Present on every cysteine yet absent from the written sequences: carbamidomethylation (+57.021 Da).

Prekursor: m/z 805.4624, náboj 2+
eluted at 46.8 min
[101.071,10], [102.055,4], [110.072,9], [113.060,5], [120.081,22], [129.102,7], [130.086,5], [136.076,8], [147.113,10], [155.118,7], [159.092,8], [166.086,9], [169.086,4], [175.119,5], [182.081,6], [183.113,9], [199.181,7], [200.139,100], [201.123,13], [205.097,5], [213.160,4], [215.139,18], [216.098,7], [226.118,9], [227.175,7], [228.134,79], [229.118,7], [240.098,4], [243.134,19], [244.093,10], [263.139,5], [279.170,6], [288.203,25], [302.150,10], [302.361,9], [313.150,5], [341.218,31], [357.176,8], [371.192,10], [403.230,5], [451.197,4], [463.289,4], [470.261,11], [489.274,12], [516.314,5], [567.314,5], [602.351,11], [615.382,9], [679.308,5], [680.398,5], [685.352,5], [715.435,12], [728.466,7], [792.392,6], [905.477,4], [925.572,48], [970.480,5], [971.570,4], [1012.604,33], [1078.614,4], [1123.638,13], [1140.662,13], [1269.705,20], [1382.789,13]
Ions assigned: imm. Q (101.071), imm. E (102.055), y1-H2O (129.102), y1-NH3 (130.086), y1 (147.113), IL-CO internal (199.181), a2 (200.139), LV internal (213.160), LE-CO internal (215.139), QS internal (216.098), IL internal (227.175), b2 (228.134), LE internal (243.134), NE internal (244.093), QSP internal (313.150), b3 (341.218), LNE internal (357.176), LEQ internal (371.192), y8^2 (463.289), b4 (470.261), PILNE internal (567.314), y5 (602.351), PILNEL internal (680.398), b6 (685.352), y6 (715.435), y8 (925.572), y9 (1012.604), y10-NH3 (1123.638), y10 (1140.662), y11 (1269.705), y12 (1382.789)
Suggested sequence: NILEQSPILNELVK - near certain, 99%
Modifications: none | Molecular formula: C72H124N18O23 | Precursor mass error: +1.0 ppm | Intensity explained: 68% | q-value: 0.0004 | Precursor neutral mass: 1608.910 Da | Order not fixed by the main ion series: N1-I2, P7-I8, N10-V13

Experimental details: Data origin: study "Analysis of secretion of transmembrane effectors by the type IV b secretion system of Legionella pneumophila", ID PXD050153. Species sampled: Legionella pneumophila. Proteins were proteolysed with trypsin. Note that the data were acquired on Q Exactive with HCD fragmentation.